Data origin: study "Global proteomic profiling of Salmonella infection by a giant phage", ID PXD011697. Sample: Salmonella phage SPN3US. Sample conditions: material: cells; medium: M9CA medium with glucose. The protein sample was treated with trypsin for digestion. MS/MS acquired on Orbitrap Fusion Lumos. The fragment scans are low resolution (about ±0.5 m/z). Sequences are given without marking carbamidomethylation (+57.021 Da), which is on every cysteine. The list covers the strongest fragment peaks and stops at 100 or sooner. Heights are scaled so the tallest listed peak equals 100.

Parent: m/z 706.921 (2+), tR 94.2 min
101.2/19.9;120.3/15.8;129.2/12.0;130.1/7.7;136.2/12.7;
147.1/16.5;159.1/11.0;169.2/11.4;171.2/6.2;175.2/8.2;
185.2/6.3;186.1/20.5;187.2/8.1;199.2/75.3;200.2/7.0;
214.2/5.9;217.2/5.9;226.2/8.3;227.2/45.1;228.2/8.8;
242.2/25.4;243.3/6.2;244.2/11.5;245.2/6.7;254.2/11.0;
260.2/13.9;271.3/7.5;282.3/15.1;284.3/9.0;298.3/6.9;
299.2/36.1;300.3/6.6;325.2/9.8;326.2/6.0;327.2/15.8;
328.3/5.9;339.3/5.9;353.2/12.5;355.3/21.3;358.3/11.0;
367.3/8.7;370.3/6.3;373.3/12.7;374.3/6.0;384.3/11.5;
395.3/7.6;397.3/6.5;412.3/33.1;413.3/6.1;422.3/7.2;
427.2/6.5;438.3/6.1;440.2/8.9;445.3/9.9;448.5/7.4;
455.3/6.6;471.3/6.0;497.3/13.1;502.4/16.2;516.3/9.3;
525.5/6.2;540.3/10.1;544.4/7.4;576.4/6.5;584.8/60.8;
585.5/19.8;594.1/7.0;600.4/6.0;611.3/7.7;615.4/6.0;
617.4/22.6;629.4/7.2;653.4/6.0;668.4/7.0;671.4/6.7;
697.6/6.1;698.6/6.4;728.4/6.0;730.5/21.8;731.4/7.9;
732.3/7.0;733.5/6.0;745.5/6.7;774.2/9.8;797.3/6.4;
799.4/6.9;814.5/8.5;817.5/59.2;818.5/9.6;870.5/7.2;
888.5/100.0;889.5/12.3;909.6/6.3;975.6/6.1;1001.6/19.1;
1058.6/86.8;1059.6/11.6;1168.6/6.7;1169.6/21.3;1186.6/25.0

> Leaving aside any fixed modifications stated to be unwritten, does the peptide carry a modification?
No, there is none to report.

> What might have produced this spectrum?
ILQGIASIDELLK, probability 99%

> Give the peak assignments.
147.1	y1
199.2	a2
227.2	b2
242.2	y2-H2O
260.2	y2
327.2	a3
355.3	b3
373.3	y3
384.3	a4
395.3	b4-NH3
412.3	b4
413.3	b4 13C
497.3	a5
502.4	y4
525.5	b5
600.4	y5-NH3
617.4	y5
730.5	y6
731.4	y6 13C
799.4	y7-H2O
817.5	y7
818.5	y7 13C
870.5	y8-H2O
888.5	y8
889.5	y8 13C
1001.6	y9
1058.6	y10
1059.6	y10 13C
1168.6	y11-H2O
1169.6	y11-NH3
1186.6	y11